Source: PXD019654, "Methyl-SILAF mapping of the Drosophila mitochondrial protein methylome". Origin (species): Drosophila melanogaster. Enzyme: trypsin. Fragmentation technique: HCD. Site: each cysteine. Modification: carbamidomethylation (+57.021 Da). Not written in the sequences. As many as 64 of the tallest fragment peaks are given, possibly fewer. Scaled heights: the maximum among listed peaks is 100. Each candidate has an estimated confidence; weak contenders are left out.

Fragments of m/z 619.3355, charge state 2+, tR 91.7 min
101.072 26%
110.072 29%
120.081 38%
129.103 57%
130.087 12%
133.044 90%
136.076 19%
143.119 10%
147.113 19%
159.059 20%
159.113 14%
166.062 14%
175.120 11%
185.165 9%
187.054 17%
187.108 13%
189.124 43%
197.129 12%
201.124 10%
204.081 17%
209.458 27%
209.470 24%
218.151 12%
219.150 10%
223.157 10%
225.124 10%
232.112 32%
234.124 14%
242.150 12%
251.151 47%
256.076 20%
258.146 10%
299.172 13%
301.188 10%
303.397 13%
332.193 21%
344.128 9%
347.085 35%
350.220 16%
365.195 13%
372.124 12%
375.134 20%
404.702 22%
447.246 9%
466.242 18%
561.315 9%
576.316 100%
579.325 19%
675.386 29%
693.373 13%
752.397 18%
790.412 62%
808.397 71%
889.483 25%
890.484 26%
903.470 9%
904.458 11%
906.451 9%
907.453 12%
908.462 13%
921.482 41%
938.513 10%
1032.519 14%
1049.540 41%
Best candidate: LNHTLNDLQIG
Est. probability: 98%
Formula: C53H88N16O18 | Error: +8.2 ppm | Share of listed intensity explained: 27% | Backbone bonds with an ion: 7 of 10 | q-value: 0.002 | From protein: Aconitate hydratase, mitochondrial (mAcon1, Q9VIE8) | Residues: 761-771 | Taxon: Drosophila melanogaster
Ions assigned: 101.072 = immonium Q, 110.072 = immonium H, 189.124 = y2, 299.172 = y3-H2O, 365.195 = b3, 404.702 = b7^2+, 466.242 = b4, 561.315 = b5-H2O, 579.325 = b5, 693.373 = b6, 808.397 = b7, 903.470 = b8-H2O, 904.458 = b8-NH3, 921.482 = b8, 1032.519 = b9-NH3, 1049.540 = b9